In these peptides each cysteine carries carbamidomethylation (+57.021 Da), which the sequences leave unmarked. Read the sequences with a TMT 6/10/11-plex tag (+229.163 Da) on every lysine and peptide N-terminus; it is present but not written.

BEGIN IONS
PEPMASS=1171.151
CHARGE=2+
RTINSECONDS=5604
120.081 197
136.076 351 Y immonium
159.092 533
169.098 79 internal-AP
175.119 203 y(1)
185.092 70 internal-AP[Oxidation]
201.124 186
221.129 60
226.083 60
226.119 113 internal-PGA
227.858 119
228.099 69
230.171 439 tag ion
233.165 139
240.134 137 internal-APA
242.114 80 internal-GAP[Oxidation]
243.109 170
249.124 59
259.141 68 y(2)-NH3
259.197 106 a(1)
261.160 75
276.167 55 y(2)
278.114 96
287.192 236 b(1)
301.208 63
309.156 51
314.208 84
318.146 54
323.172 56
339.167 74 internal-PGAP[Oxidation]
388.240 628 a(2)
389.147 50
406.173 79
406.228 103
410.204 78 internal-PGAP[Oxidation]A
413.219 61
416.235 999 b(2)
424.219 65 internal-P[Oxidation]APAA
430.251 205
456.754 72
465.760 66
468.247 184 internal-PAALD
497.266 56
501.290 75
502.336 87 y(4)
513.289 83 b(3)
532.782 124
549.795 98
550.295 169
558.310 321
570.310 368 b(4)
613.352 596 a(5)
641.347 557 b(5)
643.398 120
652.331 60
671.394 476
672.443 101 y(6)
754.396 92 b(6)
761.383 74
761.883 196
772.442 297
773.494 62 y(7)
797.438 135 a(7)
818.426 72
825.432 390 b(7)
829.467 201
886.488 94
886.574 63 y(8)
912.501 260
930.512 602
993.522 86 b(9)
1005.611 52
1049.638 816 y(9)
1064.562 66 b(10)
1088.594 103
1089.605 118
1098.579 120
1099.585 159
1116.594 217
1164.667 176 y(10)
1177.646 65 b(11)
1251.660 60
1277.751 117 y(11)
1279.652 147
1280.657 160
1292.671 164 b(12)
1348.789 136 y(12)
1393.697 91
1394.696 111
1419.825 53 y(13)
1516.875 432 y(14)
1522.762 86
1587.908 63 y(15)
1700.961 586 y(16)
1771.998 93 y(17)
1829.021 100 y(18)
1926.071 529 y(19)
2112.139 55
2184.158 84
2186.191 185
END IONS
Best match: GEPGAP[Oxidation]APAALDYLTGILITR
ID confidence: good
Modified residues: oxidation on P6 | Calculated monoisotopic mass: 2340.2892 Da | Share of listed intensity explained: 56% | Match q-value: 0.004 | Residues the ladder does not order: G16-I17

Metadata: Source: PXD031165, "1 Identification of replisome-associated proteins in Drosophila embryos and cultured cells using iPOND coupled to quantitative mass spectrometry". Sample source (organism): Drosophila melanogaster. Proteins were cut into peptides with trypsin. The data were collected using HCD fragmentation.